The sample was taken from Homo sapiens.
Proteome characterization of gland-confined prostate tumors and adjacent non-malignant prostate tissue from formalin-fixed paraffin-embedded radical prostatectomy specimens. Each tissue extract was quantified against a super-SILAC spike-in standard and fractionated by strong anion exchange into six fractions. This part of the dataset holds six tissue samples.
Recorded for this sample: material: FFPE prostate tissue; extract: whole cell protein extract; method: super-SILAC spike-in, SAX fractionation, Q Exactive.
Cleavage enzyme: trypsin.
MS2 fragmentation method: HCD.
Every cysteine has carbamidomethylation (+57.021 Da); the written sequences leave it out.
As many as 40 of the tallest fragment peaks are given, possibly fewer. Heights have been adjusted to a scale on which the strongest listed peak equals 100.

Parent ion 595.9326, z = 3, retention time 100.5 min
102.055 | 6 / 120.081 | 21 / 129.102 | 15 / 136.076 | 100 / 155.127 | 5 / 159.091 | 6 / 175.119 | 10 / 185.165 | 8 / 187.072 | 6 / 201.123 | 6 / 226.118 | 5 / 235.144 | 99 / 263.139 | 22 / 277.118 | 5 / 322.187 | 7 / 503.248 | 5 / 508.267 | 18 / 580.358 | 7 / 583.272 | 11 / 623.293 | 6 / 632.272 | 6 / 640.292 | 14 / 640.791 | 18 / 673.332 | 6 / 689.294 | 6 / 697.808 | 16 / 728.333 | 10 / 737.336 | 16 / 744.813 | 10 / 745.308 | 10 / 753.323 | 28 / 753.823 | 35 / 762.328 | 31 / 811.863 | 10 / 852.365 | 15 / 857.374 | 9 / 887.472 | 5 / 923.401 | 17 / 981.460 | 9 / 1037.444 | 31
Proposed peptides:
* YVEN(deam)NKNADNDWFR	70%
* YVENN(deam)KNADNDWFR	30%
Localization is not certain.
Measured neutral mass: 1784.776 Da
Fragment matches (best match): y1 at 175.12, y2 at 322.19, y3 at 508.27, y4 at 623.29, y5 at 737.34, y6 at 852.37, y7 at 923.40, y8 at 1037.44, y9++ at 583.27, y10++ at 640.29, y11++ at 697.81, y12++ at 762.33, y13++ at 811.86, b2 at 263.14, y11-NH3++ at 689.29, y12-H2O++ at 753.32, y12-NH3++ at 753.82, a2 at 235.14, int AD at 187.07, immonium E at 102.06, immonium F at 120.08, immonium Y at 136.08, immonium W at 159.09, y10++ M+1 at 640.79